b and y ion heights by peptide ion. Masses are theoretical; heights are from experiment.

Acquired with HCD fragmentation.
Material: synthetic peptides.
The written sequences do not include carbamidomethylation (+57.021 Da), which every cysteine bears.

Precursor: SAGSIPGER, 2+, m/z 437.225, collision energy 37
159.076 ... 38 b2, 175.119 ... 21 y1, 216.098 ... 13 b3, 229.622 ... 8 y4++, 303.130 ... 7 b4,
304.162 ... 1 y2, 361.183 ... 6 y3, 458.236 ... 100 y4, 571.320 ... 9 y5, 658.352 ... 8 y6,
715.373 ... 46 y7, 786.410 ... 2 y8

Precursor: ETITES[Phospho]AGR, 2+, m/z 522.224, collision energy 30
175.119 ... 13 y1, 231.098 ... 28 b2, 232.140 ... 10 y2, 300.113 ... 7 y5++, 303.178 ... 12 y3,
350.637 ... 29 y6++, 407.179 ... 15 y7++, 445.229 ... 4 b4, 470.176 ... 31 y4, 599.219 ... 21 y5,
700.266 ... 100 y6, 813.350 ... 32 y7

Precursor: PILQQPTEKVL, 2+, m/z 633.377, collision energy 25
132.102 ... 2 y1, 211.144 ... 27 b2, 231.170 ... 9 y2, 324.228 ... 14 b3, 359.265 ... 7 y3,
452.287 ... 12 b4, 488.308 ... 3 y4, 518.295 ... 11 b9++, 528.308 ... 4 y9++, 567.830 ... 100 b10++,
580.345 ... 33 b5, 686.408 ... 30 y6, 778.446 ... 5 b7, 814.467 ... 9 y7, 907.488 ... 27 b8,
942.525 ... 13 y8, 1035.583 ... 16 b9, 1055.609 ... 34 y9, 1168.694 ... 3 y10

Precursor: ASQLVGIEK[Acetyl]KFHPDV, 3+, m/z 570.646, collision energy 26
159.076 ... 13 b2, 287.135 ... 14 b3, 330.166 ... 24 y3, 400.219 ... 10 b4, 467.225 ... 2 y4,
499.287 ... 2 b5, 521.272 ... 8 y8++, 577.814 ... 7 y9++, 606.325 ... 81 y10++, 614.293 ... 2 y5,
655.859 ... 86 y11++, 712.401 ... 100 y12++, 742.388 ... 3 y6, 776.430 ... 42 y13++, 819.946 ... 18 y14++,
912.494 ... 3 y7, 1041.536 ... 7 y8, 1211.642 ... 8 y10